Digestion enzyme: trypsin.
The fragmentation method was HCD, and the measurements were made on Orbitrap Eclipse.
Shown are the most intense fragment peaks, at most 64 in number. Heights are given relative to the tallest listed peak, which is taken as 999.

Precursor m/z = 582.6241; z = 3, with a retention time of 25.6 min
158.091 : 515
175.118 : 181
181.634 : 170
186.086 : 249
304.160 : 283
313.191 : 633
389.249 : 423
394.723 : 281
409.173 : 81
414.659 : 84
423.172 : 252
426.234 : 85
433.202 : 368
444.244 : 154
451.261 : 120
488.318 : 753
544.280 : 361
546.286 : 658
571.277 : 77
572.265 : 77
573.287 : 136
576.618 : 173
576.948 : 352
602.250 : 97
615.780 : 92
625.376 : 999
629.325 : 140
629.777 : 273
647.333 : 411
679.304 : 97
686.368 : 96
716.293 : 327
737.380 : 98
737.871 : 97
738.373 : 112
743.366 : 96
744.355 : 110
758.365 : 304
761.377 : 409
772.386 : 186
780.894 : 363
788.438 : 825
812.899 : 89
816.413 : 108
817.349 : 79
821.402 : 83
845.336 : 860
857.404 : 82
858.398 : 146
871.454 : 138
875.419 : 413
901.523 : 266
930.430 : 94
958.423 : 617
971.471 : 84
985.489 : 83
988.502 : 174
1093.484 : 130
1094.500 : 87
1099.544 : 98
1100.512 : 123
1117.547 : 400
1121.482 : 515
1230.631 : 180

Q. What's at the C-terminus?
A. R (arginine).

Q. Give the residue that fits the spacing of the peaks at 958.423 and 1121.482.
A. Peak-to-peak difference 163.059; matches tyrosine (Y), residue mass 163.063.

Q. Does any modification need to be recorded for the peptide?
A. No, nothing to report.

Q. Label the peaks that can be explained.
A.
mz,ion
175.118,y(1)
389.249,y(3)
488.318,y(4)
625.376,y(5)
313.191,y(5)++
788.438,y(6)
394.723,y(6)++
901.523,y(7)
451.261,y(7)++
737.871,y(12)++
544.280,y(13)+++
602.250,b(5)
716.293,b(6)
845.336,b(7)
423.172,b(7)++
958.423,b(8)
1121.482,b(9)
629.777,b(10)++
679.304,b(11)++
158.091,y(1)-NH3
414.659,b(7)-NH3++
930.430,a(8)
1093.484,a(9)
576.618,p-H2O+++
576.948,p-NH3+++
738.373,y(12)++ isotope

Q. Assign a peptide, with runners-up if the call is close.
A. {"DRESNNELYHVITR": "high"}